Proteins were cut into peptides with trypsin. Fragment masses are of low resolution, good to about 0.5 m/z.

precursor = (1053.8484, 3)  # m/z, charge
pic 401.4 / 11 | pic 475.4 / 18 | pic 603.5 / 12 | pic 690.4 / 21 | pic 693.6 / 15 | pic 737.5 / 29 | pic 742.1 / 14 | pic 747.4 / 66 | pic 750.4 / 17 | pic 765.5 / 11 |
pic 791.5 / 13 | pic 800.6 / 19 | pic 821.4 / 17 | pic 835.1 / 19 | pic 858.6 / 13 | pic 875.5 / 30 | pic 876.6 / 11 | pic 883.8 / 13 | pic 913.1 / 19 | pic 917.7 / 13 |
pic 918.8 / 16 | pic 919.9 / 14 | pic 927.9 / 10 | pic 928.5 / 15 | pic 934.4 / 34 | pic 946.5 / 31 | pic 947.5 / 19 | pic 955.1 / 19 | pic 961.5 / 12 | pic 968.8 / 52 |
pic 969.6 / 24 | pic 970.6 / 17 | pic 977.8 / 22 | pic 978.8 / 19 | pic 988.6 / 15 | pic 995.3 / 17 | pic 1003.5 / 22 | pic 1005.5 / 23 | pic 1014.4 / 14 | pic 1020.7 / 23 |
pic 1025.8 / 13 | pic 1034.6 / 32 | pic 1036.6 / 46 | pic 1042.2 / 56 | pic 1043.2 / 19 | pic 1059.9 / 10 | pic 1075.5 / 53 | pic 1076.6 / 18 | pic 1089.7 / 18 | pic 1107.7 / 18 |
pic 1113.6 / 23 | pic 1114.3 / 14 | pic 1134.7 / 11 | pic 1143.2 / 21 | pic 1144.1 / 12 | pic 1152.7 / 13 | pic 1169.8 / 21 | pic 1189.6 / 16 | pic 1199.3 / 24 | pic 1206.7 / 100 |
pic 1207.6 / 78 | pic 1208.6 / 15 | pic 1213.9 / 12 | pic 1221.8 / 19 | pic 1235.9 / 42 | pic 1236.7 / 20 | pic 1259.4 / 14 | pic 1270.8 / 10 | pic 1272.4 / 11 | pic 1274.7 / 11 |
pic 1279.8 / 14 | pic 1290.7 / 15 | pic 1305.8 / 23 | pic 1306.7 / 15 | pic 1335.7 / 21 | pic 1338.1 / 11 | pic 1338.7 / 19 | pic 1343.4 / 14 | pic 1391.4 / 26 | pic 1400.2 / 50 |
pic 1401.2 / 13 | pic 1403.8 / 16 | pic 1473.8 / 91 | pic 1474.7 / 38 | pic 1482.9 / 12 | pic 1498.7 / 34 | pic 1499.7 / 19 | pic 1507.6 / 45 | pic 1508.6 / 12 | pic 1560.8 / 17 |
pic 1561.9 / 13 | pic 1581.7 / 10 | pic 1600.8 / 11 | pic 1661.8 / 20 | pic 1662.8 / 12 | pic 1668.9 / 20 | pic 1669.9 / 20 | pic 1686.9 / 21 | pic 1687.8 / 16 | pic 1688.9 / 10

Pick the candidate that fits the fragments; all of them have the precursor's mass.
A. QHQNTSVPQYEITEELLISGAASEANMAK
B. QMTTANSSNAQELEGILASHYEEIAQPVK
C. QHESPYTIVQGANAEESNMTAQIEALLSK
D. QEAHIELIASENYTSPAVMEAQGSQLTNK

D
Matched b and y ions: 10 for A, 10 for B, 5 for C and 35 for D.

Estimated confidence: very high
Fragment matches: 475.4 y4 | 603.5 y5 | 690.4 y6 | 747.4 y7 | 875.5 y8 | 946.5 y9 | 1075.5 y10 | 1206.7 y11 | 1473.8 y14 | 737.5 y14 2+ | 1560.8 y15 | 1661.8 y16 | 913.1 y17 2+ | 1034.6 y19 2+ | 1113.6 y21 2+ | 821.4 b7 | 934.4 b8 | 1005.5 b9 | 1335.7 b12 | 1498.7 b13 | 800.6 b14 2+ | 927.9 b17 2+ | 977.8 b18 2+ | 1107.7 b20 2+ | 1143.2 b21 2+ | 1235.9 b23 2+ | 1343.4 b25 2+ | 1507.6 b28 2+ | 1189.6 y11-NH3 | 791.5 b14-H2O 2+ | 835.1 b15-H2O 2+ | 876.6 y8 isotope | 947.5 y9 isotope | 1076.6 y10 isotope | 1207.6 y11 isotope | 1474.7 y14 isotope | 1499.7 b13 isotope | 1561.9 y15 isotope | 1662.8 y16 isotope